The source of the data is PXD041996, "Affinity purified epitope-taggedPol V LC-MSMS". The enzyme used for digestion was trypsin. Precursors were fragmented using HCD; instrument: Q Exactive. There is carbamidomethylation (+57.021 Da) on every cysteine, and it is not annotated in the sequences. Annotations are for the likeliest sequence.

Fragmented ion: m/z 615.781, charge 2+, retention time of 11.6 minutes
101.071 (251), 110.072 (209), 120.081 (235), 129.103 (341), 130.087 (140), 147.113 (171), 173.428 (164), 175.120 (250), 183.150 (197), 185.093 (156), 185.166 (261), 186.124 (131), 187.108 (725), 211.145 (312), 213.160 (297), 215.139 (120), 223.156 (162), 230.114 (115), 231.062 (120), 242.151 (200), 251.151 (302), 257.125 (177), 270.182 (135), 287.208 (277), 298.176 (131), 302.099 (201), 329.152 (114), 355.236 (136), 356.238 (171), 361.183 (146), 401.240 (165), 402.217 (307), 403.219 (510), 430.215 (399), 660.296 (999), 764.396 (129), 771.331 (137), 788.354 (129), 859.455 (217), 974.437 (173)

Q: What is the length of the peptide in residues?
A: Number of residues: 11.

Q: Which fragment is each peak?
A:
- 175.120: y1 +R
- 361.183: y3 +AD
- 660.296: y6 +PSD
- 788.354: y7 +Q
- 974.437: y8 +W
- 257.125: b3 +AGQ
- 771.331: y7-NH3
- 101.071: a2
- 302.099: internal DAD

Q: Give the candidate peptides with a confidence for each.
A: AGQWQPSDADR
Probability: 0.99
Other candidates: none in contention

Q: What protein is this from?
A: Basic endochitinase B (CHI-B, P19171), residues 257 to 267 (shared; other genes: 2).